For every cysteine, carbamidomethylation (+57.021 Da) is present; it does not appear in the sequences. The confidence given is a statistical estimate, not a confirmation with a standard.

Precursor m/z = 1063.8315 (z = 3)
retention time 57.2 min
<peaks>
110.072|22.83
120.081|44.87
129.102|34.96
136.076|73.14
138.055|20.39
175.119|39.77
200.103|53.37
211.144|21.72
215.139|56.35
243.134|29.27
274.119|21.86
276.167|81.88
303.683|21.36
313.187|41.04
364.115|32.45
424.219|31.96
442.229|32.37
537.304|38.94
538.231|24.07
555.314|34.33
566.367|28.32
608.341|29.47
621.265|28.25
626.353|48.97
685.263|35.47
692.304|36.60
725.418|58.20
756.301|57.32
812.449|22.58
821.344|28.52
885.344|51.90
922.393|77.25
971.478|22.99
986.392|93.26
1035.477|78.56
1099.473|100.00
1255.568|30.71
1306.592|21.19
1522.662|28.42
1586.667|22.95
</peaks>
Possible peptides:
1. EIAQLAVSWQATAYASEDGVLTEAM[+15.9949]M[+15.9949]DTR (99%)
Mods: oxidation on M25 and oxidation on M26
Calculated monoisotopic mass: 3188.4642 Da
Precursor error: +2.7 ppm
Bonds covered: 16 of 28
From protein: ATPase family AAA domain-containing protein 3A (ATAD3A, Q9NVI7)
Position in protein: 529-557
Taxon: Homo sapiens
Marked peaks: 136.08 -> immonium Y; 175.12 -> y1; 200.10 -> internal-AQ; 215.14 -> a2; 243.13 -> b2; 274.12 -> internal-SW; 276.17 -> y2; 313.19 -> internal-IAQ; 364.12 -> internal-M[+15.9949]DT; 424.22 -> b4-18; 442.23 -> b4; 537.30 -> b5-18; 538.23 -> y4; 555.31 -> b5; 608.34 -> b6-18; 621.27 -> y5-64; 626.35 -> b6; 685.26 -> y5; 692.30 -> y6-64; 725.42 -> b7; 756.30 -> y6; 812.45 -> b8; 821.34 -> y7-64; 885.34 -> y7; 922.39 -> y8-64; 986.39 -> y8; 1035.48 -> y9-64; 1099.47 -> y9; 1255.57 -> y11; 1306.59 -> y12-64; 1522.66 -> y14-64; 1586.67 -> y14

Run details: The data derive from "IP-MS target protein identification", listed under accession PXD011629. Protease for the digest: trypsin. MS2 fragmentation method: HCD.